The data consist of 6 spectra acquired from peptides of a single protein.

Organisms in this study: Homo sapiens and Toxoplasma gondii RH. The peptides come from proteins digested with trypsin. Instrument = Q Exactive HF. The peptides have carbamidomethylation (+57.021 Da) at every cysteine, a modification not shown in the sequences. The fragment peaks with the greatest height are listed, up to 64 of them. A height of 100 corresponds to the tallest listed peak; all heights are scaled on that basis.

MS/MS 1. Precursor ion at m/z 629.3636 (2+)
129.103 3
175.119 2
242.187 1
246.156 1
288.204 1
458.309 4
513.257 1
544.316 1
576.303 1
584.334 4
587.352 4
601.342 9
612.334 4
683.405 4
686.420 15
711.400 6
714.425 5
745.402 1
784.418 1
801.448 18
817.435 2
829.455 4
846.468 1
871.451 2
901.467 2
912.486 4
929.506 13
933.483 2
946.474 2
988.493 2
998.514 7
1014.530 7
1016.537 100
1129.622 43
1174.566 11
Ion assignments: 175.119 y1+ +R; 288.204 y2+ +L; 458.309 y4+ +AV; 587.352 y5+ +E; 686.420 y6+ +V; 801.448 y7+ +D; 929.506 y8+ +Q; 1016.537 y9+ +S; 1129.622 y10+ +L; 242.187 b2+ +KL; 871.451 b8+; 784.418 y7-NH3+; 912.486 y8-NH3+
Putative peptide: KLSQDVEAVLR
Confidence in the match: very strong
Alternative assignments: none found
Likely co-fragmented peptide: VRPCVVYGGADIGQQIR (3+), giving 601.342 y5+; 711.400 b6+; 714.425 y6+; 829.455 y7+; 1014.530 y10+; 1174.566 b11+

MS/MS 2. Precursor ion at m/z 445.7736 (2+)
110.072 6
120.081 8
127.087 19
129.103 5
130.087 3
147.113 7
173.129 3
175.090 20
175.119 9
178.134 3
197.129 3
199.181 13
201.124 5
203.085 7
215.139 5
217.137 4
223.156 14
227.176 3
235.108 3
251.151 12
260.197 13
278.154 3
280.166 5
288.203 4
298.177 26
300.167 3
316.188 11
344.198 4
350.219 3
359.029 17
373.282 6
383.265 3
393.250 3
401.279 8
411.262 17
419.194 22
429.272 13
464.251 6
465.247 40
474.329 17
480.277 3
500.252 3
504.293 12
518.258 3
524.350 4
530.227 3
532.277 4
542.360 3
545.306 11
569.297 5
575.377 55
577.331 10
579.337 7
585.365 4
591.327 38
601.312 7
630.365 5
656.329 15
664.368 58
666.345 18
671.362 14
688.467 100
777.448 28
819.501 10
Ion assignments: 147.113 y1+ +K; 260.197 y2+ +L; 373.282 y3+ +L; 474.329 y4+ +T; 575.377 y5+ +T; 688.467 y6+ +L; 819.501 y7+ +M; 203.085 b2+ +AM; 129.103 y1-H2O+; 130.087 y1-NH3+; 500.252 b5-H2O+; 175.090 a2+; 298.177 internal LTT-H2O; 316.188 internal LTT; 429.272 internal LTTL
Putative peptide: AMLTTLLK
Confidence in the match: very strong
Alternative assignments: none found

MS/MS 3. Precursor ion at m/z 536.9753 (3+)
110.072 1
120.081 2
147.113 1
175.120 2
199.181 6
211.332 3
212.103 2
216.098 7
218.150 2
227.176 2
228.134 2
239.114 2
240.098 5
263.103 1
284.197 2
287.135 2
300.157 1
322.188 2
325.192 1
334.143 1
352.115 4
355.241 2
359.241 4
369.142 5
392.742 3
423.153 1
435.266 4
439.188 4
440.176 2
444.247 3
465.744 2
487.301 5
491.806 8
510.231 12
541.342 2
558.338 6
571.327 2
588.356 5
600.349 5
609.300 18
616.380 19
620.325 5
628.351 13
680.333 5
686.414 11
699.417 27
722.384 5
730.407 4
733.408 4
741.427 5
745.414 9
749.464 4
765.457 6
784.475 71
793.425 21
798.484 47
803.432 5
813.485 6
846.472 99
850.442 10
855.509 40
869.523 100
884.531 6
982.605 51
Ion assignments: 147.113 y1+ +K; 218.150 y2+ +A; 444.247 y4+ +PE; 600.349 y5+ +R; 699.417 y6+ +V; 798.484 y7+ +V; 869.523 y8+ +A; 435.266 y8++; 982.605 y9+ +L; 491.806 y9++; 541.342 y10++ +V; 239.114 b2-H2O+; 240.098 b2-NH3+; 369.142 b3-NH3+; 440.176 b4-NH3+; 510.231 b5-H2O+; 609.300 b6-H2O+; 722.384 b7-H2O+; 793.425 b8-H2O+; 284.197 internal AVL
Putative peptide: QQEAAVLAVVRPEAK
Confidence in the match: very strong
Alternative assignments: none found

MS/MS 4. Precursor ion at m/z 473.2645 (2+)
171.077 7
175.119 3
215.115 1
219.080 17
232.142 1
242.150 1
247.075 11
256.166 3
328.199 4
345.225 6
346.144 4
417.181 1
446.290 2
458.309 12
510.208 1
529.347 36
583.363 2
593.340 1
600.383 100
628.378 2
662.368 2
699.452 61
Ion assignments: 175.119 y1+ +R; 232.142 y2+ +G; 345.225 y3+ +I; 458.309 y4+ +I; 529.347 y5+ +A; 600.383 y6+ +A; 699.452 y7+ +V; 247.075 b2+ +DM; 346.144 b3+ +V; 417.181 b4+ +A; 215.115 y2-NH3+; 328.199 y3-NH3+; 219.080 a2+; 242.150 internal VAA; 256.166 internal AAI
Putative peptide: DMVAAIIGR
Confidence in the match: very strong
Alternative assignments: none found

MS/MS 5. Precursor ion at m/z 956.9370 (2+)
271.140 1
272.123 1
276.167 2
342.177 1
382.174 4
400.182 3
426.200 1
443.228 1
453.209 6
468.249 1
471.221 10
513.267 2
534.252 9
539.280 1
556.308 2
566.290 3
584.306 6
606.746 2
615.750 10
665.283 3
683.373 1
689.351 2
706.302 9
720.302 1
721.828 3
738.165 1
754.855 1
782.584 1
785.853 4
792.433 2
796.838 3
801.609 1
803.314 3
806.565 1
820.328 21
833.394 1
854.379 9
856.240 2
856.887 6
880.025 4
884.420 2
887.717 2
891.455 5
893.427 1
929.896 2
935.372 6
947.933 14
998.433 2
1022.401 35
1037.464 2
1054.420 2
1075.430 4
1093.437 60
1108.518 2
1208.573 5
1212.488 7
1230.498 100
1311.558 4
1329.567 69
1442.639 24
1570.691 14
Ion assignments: 276.167 y2+ +TR; 534.252 y4+ +EE; 706.302 y6+ +GD; 820.328 y7+ +N; 935.372 y8+ +D; 1022.401 y9+ +S; 1093.437 y10+ +A; 1230.498 y11+ +H; 615.750 y11++; 1329.567 y12+ +V; 665.283 y12++; 1442.639 y13+ +I; 721.828 y13++; 1570.691 y15+ +GA; 785.853 y15++; 856.887 y17++ +AA; 272.123 b3+ +EAA; 400.182 b5+ +AG; 471.221 b6+ +A; 584.306 b7+ +I; 683.373 b8+ +V; 891.455 b10+ +HA; 803.314 y7-NH3+; 1075.430 y10-H2O+; 1212.488 y11-H2O+; 606.746 y11-H2O++; 1311.558 y12-H2O+; 382.174 b5-H2O+; 453.209 b6-H2O+; 566.290 b7-H2O+; 556.308 a7+; 947.933 parent-H2O++; 271.140 internal AAAG
Putative peptide: EAAAGAIVHASDNGDEETR
Confidence in the match: very strong
Alternative assignments: none found

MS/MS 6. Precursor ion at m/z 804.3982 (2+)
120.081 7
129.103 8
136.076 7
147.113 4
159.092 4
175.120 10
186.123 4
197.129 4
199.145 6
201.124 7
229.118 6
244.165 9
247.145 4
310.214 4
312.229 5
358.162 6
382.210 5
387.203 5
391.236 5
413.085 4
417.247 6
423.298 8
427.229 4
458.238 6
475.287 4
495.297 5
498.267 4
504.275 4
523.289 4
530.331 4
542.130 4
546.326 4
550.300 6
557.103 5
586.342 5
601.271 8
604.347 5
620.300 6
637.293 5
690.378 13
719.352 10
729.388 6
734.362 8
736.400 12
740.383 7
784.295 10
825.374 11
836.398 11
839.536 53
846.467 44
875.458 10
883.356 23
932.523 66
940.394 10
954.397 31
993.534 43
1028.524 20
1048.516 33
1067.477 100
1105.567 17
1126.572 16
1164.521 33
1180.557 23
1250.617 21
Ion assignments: 175.120 y1+ +R; 417.247 y3+ +IE; 504.275 y4+ +S; 690.378 y6+ +SV; 846.467 y8+ +GV; 993.534 y9+ +F; 1250.617 y11+ +EQ; 229.118 b2+ +DL; 358.162 b3+ +E; 201.124 a2+; 120.081 immonium F
Putative peptide: DLEEQFGVSVSIER
Confidence in the match: very strong
Alternative assignments: none found

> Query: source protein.
FUSE-binding protein 2 / KH-type splicing regulatory protein (BN1205_037620, B6KT44, Toxoplasma gondii).

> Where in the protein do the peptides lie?
QQEAAVLAVVRPEAK (84-98), KLSQDVEAVLR (138-148), AMLTTLLK (668-675), DLEEQFGVSVSIER (703-716), DMVAAIIGR (762-770), EAAAGAIVHASDNGDEETR (818-836).

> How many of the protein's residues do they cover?
Sequence coverage is 8% (76 of 941 residues).